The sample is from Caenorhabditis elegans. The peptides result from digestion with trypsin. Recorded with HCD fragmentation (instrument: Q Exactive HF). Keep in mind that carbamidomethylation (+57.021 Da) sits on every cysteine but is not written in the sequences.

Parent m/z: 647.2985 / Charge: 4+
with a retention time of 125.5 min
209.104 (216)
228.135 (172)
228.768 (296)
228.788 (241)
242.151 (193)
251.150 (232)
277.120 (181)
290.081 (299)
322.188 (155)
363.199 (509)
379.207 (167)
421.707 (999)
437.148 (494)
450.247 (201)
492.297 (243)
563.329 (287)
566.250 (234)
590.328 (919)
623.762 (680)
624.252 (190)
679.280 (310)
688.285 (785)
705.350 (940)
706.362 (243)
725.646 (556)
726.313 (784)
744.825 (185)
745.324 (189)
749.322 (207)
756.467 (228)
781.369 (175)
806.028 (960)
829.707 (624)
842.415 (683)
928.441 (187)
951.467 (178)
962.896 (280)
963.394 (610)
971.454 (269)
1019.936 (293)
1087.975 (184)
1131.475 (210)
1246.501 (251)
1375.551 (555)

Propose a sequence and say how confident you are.
- VAGLAHLCEFIEDCEHDNLSTR, 99%

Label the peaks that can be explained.
363.199 (y3+), 590.328 (y5+), 705.350 (y6+), 842.415 (y7+), 421.707 (y7++), 971.454 (y8+), 1131.475 (y9+), 566.250 (y9++), 1246.501 (y10+), 623.762 (y10++), 1375.551 (y11+), 688.285 (y11++), 744.825 (y12++), 962.896 (y15++), 1087.975 (y17++), 725.646 (y17+++), 749.322 (y18+++), 806.028 (y20+++), 829.707 (y21+++), 228.135 (b3+), 951.467 (b9+), 679.280 (y11-H2O++), 209.104 (int(AH)), 242.151 (int(AGL)), 251.150 (int(HL)), 277.120 (int(EF)), 290.081 (int(CE)), 322.188 (int(LAH)), 379.207 (int(GLAH)), 437.148 (int(CEF)), 745.324 (y12++ iso1), 963.394 (y15++ iso1)

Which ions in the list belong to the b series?
b3 and b9.

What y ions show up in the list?
y3, y5, y6, y7, y8, y9, y10, y11, y12, y15, y17, y18, y20 and y21.